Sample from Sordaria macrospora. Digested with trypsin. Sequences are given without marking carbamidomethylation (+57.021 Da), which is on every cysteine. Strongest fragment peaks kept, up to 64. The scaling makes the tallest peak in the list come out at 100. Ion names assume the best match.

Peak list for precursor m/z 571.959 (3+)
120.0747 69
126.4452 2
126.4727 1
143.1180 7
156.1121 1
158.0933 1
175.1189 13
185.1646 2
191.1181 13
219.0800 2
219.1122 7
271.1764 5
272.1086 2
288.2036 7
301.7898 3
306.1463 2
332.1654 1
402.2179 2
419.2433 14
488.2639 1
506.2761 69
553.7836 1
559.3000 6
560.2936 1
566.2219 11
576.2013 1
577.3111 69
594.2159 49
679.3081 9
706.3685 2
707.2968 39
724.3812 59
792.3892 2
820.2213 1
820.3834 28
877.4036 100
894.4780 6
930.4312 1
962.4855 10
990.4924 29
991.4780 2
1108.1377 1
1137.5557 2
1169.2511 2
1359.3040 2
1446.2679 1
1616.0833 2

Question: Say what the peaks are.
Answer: 877.4036 (b8), 506.2761 (y4), 577.3111 (y5), 724.3812 (y6), 594.2159 (b5), 707.2968 (b6), 990.4924 (b9), 820.3834 (b7), 419.2433 (y3), 191.1181 (int(FA-28)), 175.1189 (y1), 566.2219 (a5), 679.3081 (a6), 288.2036 (y2), 219.1122 (int(FA)), 559.3000 (y5-18), 894.4780 (y8), 271.1764 (y2-17), 1137.5557 (b10), 219.0800 (int(SM)), 792.3892 (a7), 706.3685 (y6-18), 402.2179 (y3-17), 306.1463 (int(FAS)), 576.2013 (b5-18), 332.1654 (int(SML)), 158.0933 (y1-17), 488.2639 (y4-18)

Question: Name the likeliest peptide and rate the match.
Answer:
* [Gln->pyro-Glu]-QDTEHLLGIFASMLR (confidence 99%)

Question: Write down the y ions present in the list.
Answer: y1, y2, y3, y4, y5, y6 and y8.